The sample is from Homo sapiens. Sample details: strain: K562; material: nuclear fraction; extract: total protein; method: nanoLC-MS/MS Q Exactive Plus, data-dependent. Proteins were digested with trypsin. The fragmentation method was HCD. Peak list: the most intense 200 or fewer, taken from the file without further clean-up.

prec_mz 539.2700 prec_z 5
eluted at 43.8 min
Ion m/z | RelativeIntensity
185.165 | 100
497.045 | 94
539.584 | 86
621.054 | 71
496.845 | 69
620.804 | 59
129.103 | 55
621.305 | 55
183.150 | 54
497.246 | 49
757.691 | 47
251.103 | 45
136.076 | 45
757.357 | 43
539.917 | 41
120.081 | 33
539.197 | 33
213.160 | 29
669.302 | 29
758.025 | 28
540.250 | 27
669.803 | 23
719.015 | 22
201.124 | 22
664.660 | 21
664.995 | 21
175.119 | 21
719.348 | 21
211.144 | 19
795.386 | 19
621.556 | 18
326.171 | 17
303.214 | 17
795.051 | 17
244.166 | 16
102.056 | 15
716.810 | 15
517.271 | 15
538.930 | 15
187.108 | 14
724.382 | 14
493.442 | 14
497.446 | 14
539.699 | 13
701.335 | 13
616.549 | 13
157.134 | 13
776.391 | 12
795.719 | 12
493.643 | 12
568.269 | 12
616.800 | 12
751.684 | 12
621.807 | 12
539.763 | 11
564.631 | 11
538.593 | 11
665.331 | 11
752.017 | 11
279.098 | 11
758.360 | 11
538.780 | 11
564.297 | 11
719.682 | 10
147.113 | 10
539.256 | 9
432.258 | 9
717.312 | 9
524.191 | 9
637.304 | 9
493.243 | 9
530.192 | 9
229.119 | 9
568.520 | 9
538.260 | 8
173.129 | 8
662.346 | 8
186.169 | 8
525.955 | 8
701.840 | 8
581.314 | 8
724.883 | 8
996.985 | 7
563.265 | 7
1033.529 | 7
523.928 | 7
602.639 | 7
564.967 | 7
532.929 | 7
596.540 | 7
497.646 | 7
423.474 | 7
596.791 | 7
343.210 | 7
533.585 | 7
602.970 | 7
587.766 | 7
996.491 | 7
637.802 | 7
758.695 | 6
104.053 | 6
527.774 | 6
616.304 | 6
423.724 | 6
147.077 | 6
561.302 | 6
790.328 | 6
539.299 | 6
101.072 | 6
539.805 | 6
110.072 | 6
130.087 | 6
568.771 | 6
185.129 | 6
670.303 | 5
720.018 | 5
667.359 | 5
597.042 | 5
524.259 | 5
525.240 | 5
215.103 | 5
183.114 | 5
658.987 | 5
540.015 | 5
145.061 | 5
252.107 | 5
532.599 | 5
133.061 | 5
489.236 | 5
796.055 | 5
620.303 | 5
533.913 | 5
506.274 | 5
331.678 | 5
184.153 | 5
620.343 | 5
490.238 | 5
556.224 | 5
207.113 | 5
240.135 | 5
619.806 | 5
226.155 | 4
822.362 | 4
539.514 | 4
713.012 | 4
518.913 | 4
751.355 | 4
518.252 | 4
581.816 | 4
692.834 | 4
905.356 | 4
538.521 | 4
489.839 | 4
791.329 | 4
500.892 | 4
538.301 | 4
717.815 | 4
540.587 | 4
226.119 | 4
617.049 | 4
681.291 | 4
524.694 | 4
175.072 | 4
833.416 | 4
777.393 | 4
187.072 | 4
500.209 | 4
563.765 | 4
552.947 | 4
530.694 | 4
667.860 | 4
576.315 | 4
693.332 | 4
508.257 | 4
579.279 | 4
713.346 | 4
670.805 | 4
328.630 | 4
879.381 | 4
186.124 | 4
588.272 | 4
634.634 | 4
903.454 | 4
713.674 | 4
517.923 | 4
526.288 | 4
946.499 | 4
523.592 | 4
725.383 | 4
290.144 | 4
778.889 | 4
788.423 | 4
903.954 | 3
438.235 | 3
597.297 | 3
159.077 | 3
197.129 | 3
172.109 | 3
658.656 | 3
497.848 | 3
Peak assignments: 175.119 is y1 +R, 303.214 is y2 +K, 432.258 is y3 +E, 561.302 is y4 +E, 662.346 is y5 +T, 331.678 is y5++, 776.391 is y6 +N, 438.235 is y7++ +V, 326.171 is y8+++ +T, 1033.529 is y9 +G, 517.271 is y9++, 581.314 is y10++ +K, 667.359 is y12++ +AT, 724.382 is y13++ +N, 788.423 is y14++ +K, 525.955 is y14+++, 564.297 is y15+++ +D, 903.454 is y16++ +D, 602.639 is y16+++, 996.491 is y18++ +GE, 664.660 is y18+++, 719.015 is y19+++ +Y, 757.357 is y20+++ +D, 795.051 is y21+++ +L, 496.845 is y22^5 +P, 213.160 is b2 +LV, 185.165 is a2, 489.236 is internal PLDY, 102.056 is immonium E, 136.076 is immonium Y, 186.169 is a2 13C, 497.045 is y22^5 13C, 497.246 is y22^5 13C2, 497.446 is y22^5 13C3, 526.288 is y14+++ 13C, 564.631 is y15+++ 13C, 564.967 is y15+++ 13C2, 581.816 is y10++ 13C, 602.970 is y16+++ 13C, 664.995 is y18+++ 13C, 665.331 is y18+++ 13C2, 667.860 is y12++ 13C, 719.348 is y19+++ 13C, 719.682 is y19+++ 13C2, 720.018 is y19+++ 13C3, 724.883 is y13++ 13C, 725.383 is y13++ 13C2, 757.691 is y20+++ 13C, 758.025 is y20+++ 13C2, 758.360 is y20+++ 13C3, 777.393 is y6 13C, 795.386 is y21+++ 13C, 795.719 is y21+++ 13C2, 796.055 is y21+++ 13C3, 903.954 is y16++ 13C, 996.985 is y18++ 13C
Putative peptide: LVPLDYGEDDKNATKGTVNTEEKR (confidence 0.90)
Modified residues: none; Precursor mass error: -8.0 ppm; Intensity explained: 40%; Cleavages seen: 20 of 23; Protein match: RNA-binding protein 25 (RBM25, P49756); Observed mass: 2691.314 Da